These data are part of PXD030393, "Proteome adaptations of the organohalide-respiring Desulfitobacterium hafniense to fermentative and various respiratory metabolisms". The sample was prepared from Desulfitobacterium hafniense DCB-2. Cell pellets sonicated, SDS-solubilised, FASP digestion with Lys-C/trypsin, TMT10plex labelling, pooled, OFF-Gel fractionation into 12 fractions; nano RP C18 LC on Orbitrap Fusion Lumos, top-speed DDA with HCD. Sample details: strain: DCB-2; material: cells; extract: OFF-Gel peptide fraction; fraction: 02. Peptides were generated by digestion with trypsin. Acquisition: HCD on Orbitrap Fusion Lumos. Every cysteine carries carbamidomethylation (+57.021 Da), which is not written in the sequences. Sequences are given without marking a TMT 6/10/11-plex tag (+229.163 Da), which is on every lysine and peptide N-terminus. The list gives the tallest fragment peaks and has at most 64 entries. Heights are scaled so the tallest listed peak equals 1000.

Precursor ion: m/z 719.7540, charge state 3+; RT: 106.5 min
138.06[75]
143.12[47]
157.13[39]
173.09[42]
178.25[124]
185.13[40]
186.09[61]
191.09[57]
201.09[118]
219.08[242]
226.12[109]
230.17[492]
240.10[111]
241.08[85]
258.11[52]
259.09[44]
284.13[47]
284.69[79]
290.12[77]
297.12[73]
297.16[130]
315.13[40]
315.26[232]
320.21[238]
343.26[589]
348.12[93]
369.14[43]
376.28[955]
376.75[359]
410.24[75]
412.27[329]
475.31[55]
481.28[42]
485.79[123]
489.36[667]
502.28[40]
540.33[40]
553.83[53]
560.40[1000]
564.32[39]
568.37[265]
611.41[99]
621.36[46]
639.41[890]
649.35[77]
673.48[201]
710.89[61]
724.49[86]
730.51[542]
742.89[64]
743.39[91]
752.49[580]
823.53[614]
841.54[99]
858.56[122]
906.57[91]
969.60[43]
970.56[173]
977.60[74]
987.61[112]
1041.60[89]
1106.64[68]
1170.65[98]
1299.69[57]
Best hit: IPQALAM(+15.99)AEEQGIAIK
Chance of being right: 99%
Next best: none
Modifications: oxidation on M7
Formula: C90[13C]8H167N21[15N]2O28S
Monoisotopic mass: 2156.2281 Da
Mass error: +5.6 ppm
Share of listed intensity explained: 83%
Bond coverage: 14 of 15
Source protein: L-serine deaminase (Dhaf_3836, B8FS64)
Taxon: Desulfitobacterium hafniense
Precursor neutral mass: 2156.240 Da
Order not fixed by the main ion series: P2-Q3
Marked peaks: int AL-CO 157.13, int AE-CO 173.09, int AL 185.13, int QG 186.09, int AM(+15.99)-CO 191.09, int AE 201.09, int AM(+15.99) 219.08, int PQ 226.12, cleaved tag 230.17, int EQ-H2O 240.10, int EE-H2O 241.08, int EQ 258.11, int EE 259.09, int AM(+15.99)A 290.12, int EQG-H2O 297.12, int PQA 297.16, int EQG 315.13, a1 315.26, b1 343.26, int M(+15.99)AE 348.12, y1 376.28, int PQAL 410.24, int PQALA 481.28, y2 489.36, y3 560.40, b3 568.37, a4 611.41, b4 639.41, y4 673.48, a5 724.49, y5 730.51, b5 752.49, b6 823.53, y6-NH3 841.54, y6 858.56, b7-CH4SO 906.57, y7-H2O 969.60, b7 970.56, b8-CH4SO 977.60, y7 987.61, b8 1041.60, b9-CH4SO 1106.64, b9 1170.65, b10 1299.69